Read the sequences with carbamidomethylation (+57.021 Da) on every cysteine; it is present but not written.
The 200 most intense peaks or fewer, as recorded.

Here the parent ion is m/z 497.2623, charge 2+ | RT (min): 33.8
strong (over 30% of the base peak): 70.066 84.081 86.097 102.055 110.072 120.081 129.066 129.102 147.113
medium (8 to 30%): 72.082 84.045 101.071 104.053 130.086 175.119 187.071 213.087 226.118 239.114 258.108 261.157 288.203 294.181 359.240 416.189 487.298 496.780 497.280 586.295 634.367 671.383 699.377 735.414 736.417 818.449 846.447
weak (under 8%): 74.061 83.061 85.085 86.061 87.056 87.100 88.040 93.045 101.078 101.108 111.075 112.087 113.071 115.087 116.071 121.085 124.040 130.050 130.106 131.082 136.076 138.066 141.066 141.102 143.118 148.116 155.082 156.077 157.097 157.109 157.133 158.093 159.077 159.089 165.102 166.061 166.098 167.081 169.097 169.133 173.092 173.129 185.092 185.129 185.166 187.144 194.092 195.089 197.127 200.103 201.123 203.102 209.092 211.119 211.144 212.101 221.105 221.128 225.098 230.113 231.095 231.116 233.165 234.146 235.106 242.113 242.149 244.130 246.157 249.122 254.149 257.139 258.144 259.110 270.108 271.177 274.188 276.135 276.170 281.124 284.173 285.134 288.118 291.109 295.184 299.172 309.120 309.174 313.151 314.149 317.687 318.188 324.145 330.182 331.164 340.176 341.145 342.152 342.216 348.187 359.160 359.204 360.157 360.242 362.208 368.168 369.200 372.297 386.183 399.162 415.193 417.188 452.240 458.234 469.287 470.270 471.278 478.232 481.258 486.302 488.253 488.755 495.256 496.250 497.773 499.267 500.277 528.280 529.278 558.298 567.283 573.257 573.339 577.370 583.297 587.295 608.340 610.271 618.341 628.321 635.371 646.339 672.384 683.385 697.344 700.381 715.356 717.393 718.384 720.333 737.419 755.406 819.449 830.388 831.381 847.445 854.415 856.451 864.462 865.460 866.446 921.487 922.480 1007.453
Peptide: HTFLFSNK (high, 98%)
Modifications: none
Elemental formula: C47H68N12O12
Monoisotopic mass: 992.5080 Da
Precursor mass error: +2.1 ppm
Matched intensity: 42%
Cleavages seen: 7 of 7
Protein match: Oxidoreductase, NAD-dependent (MXAN_6016, Q1CZM2)
Residues: 225-232
Organism: Myxococcus xanthus
Neutral mass: 992.510 Da
Order not fixed by the main ion series: none
Peaks accounted for:
imm(H): 110.072
imm(L/I): 86.097
imm(F): 120.081
y1-H2O+: 129.102
y1+: 147.113
imm(K-NH3): 84.081
y1-NH3+: 130.086
b2+: 239.114
y2+: 261.157
precursor-H2O++: 488.253
imm(T): 74.061
y3+: 348.187
b4+: 499.267
imm(N): 87.056
y4+: 495.256
precursor-H2O++ M+1: 488.755
y7+: 856.451
imm(L/I) M+1: 87.100
y6+: 755.406
imm(F) M+1: 121.085
y2-NH3+: 244.130
imm(K): 101.108
imm(H) M+1: 111.075
a2+: 211.119
y6-H2O++: 369.200
b3+: 386.183
internal TFL: 362.208
y1-H2O+ M+1: 130.106
b6-H2O+: 715.356
b4-H2O+: 481.258
b7-NH3+: 830.388
y3-NH3+: 331.164
y4-NH3+: 478.232
b5+: 646.339
b2-H2O+: 221.105
y1+ M+1: 148.116
b5-H2O+: 628.321
imm(K-NH3) M+1: 85.085
y5+: 608.340
a5+: 618.341
b3-H2O+: 368.168
Likely interfering peptide: AGETFQALR/2 at m/z 496.76, with b2+ 129.066, y1+ 175.119, b3+ 258.108, y2+ 288.203, y3+ 359.240, y4+ 487.298, y5+ 634.367, y6+ 735.414, y7+ 864.462

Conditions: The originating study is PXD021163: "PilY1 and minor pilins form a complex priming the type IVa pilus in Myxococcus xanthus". Species sampled: Myxococcus xanthus DK 1622. The sample: strain: DK1622 derivative. The sample was digested using trypsin. MS/MS acquired on Q Exactive.